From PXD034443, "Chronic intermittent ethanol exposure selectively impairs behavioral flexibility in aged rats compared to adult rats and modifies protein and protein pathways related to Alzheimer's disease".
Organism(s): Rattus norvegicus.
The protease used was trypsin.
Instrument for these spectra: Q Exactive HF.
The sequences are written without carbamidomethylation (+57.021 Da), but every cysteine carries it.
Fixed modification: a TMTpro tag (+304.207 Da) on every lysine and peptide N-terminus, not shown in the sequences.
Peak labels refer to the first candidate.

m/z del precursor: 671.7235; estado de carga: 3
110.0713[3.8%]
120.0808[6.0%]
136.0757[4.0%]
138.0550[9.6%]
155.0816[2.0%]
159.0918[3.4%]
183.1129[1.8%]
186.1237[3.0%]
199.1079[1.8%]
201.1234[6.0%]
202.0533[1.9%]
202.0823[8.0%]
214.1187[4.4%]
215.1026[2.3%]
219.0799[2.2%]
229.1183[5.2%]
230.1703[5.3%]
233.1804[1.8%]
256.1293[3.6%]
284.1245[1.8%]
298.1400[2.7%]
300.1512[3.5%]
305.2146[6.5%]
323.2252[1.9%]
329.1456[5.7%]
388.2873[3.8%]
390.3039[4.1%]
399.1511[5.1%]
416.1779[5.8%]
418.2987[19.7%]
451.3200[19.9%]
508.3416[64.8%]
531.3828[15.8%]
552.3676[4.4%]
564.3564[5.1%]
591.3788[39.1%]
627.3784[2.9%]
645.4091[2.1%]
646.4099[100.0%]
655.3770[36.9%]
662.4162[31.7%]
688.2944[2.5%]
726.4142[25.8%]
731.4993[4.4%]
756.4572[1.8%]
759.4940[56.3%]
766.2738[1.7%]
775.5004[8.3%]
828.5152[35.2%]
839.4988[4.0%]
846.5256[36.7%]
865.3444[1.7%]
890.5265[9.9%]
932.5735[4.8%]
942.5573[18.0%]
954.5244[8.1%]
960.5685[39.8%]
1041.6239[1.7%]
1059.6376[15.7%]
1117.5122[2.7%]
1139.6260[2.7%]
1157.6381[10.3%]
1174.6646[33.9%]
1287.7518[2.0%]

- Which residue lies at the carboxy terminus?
  Lysine, written K.

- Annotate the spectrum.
  - 451.32: y(1) +K
- 508.34: y(2) +G
- 655.38: y(3) +M(+15.99)
- 726.41: y(4) +A
- 839.50: y(5) +L
- 954.52: y(6) +D
- 418.30: b(1) +I
- 531.38: b(2) +L
- 646.41: b(3) +D
- 759.49: b(4) +I
- 846.53: b(5) +S
- 960.57: b(6) +N
- 1059.64: b(7) +V
- 1174.66: b(8) +D
- 1287.75: b(9) +L
- 591.38: y(3)-CH4SO
- 662.42: y(4)-CH4SO
- 775.50: y(5)-CH4SO
- 890.53: y(6)-CH4SO
- 828.52: b(5)-H2O
- 942.56: b(6)-H2O
- 1041.62: b(7)-H2O
- 1157.64: b(8)-NH3
- 390.30: a(1)
- 731.50: a(4)
- 932.57: a(6)
- 183.11: internal-IS-H2O
- 186.12: internal-NV-CO
- 201.12: internal-IS
- 202.08: internal-SN
- 214.12: internal-NV
- 215.10: internal-VD
- 219.08: internal-AM(+15.99)
- 229.12: internal-LD
- 329.15: internal-NVD
- 416.18: internal-SNVD
- 305.21: cleaved tag

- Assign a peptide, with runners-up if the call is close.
  ILDISNVDLAM(+15.99)GK, probability 99%

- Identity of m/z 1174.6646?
  The ion b(8) accounts for m/z 1174.6646: the first 8 residues (ILDISNVD), charge 1+.

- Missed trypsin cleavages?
  No missed cleavages.